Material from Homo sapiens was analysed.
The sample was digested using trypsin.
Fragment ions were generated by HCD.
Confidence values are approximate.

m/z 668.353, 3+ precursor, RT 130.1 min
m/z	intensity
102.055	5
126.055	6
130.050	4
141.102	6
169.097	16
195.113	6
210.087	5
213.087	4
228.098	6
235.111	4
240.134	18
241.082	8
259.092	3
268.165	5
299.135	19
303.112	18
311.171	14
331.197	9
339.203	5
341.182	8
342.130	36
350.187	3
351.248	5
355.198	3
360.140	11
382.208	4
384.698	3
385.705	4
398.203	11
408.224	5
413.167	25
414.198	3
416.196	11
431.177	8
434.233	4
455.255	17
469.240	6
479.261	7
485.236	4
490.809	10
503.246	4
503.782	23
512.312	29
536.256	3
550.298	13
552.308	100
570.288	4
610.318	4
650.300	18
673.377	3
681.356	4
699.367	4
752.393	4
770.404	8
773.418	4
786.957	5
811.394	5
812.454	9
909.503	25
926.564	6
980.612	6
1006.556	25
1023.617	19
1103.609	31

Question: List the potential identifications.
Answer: [Carbamyl]-SPAVATSTAAPPPPSSPLPSK
Probability correct: 0.99

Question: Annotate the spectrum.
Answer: int(PA-CO) at 141.102; int(PA) at 169.097; int(PP) at 195.113; b2-H2O at 210.087; b2 at 228.098; int(AAP) at 240.134; int(PAV) at 268.165; b3 at 299.135; y3 at 331.197; int(PAVA) at 339.203; int(TAAP) at 341.182; b4 at 398.203; y9^2 at 455.255; b5 at 469.240; y10^2 at 503.782; y11^2 at 552.308; b6 at 570.288; b9-H2O at 811.394; y8 at 812.454; y9 at 909.503; y10 at 1006.556; y11 at 1103.609

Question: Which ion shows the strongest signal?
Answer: You are looking at y11^2 at m/z 552.308, which corresponds to the last 11 residues (PPPPSSPLPSK), charge 2+.

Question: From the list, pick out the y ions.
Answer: y3, y8, y9, y10 and y11.

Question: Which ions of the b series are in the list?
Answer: b2, b3, b4, b5 and b6.